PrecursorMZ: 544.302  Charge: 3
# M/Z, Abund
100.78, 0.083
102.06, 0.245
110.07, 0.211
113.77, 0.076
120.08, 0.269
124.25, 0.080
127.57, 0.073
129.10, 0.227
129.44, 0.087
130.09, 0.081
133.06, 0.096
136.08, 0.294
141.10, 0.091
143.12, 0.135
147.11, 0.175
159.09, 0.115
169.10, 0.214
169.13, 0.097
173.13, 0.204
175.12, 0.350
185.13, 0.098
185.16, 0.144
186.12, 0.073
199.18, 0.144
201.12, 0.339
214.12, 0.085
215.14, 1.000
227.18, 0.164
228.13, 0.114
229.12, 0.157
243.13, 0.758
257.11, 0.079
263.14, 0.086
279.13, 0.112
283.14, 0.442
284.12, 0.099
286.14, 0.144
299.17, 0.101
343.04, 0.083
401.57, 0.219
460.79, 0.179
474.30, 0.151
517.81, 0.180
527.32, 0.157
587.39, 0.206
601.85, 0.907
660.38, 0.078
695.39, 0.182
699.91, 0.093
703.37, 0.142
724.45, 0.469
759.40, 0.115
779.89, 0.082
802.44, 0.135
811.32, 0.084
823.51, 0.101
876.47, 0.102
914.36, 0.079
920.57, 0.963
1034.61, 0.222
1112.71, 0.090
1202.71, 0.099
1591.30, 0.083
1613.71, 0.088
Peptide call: IEADPANPVHLVTVR
Posterior probability: 99%
Modifications: none
Molecular formula: C72H119N21O22
Calculated mass: 1629.8839 Da
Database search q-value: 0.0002
Organism: Mycobacterium tuberculosis
Precursor neutral mass: 1629.884 Da
Residues whose order the peaks leave open: A3-D4, P5-A6, V12-V14
What each peak is:
mz,ion
175.12,y(1)
474.30,y(4)
587.39,y(5)
724.45,y(6)
823.51,y(7)
920.57,y(8)
460.79,y(8)²⁺
1034.61,y(9)
517.81,y(9)²⁺
1202.71,y(11)
601.85,y(11)²⁺
759.40,y(14)²⁺
243.13,b(2)
215.14,a(2)
141.10,int PA-CO
169.10,int PA
173.13,int VT-CO
201.12,int VT
283.14,int PAN
284.12,int ADP
102.06,E immonium
110.07,H immonium

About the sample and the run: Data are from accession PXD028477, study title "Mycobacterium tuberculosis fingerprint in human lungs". Organisms in this study: Homo sapiens and Mycobacterium tuberculosis H37Rv. Sample conditions: material: exhaled breath condensate; extract: total protein, trypsin digest. The protease here was trypsin. The measurements were made on Q Exactive HF-X.